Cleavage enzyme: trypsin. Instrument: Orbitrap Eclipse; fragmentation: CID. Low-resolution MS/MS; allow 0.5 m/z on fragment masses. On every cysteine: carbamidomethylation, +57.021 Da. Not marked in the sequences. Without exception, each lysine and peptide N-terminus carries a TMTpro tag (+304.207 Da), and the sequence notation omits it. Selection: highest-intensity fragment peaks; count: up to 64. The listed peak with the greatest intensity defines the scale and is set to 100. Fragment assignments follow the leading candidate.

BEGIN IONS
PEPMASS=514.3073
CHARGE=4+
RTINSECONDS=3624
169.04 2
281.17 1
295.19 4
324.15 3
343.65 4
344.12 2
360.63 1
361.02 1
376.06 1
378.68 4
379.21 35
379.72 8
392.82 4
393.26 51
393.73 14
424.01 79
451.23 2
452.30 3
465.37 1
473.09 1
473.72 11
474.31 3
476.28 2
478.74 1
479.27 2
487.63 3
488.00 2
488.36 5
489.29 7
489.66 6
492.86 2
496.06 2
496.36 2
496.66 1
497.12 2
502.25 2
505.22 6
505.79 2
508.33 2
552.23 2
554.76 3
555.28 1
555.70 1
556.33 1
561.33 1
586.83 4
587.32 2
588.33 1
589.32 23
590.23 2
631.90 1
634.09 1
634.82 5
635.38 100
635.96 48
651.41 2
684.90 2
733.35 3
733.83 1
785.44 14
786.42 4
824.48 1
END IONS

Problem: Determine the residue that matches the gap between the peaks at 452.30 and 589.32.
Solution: Difference 137.02, in line with histidine (H) (residue mass 137.06).

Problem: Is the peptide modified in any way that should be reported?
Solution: No modifications to list.

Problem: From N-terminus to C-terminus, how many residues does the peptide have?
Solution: The peptide is 12 residues long.

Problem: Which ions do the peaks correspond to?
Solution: 473.72 y5²⁺, 586.83 y7²⁺ +PE, 635.38 y8²⁺ +P, 424.01 y8³⁺, 684.90 y9²⁺ +V, 733.35 y10²⁺ +P, 452.30 b1 +F, 589.32 b2 +H, 343.65 b3²⁺ +P, 785.44 b4 +V, 393.26 b4²⁺, 554.76 b7²⁺ +PPE, 590.23 b2 13C, 786.42 b4 13C

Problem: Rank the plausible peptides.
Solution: FHPVPPEPELKR [very high, 99%]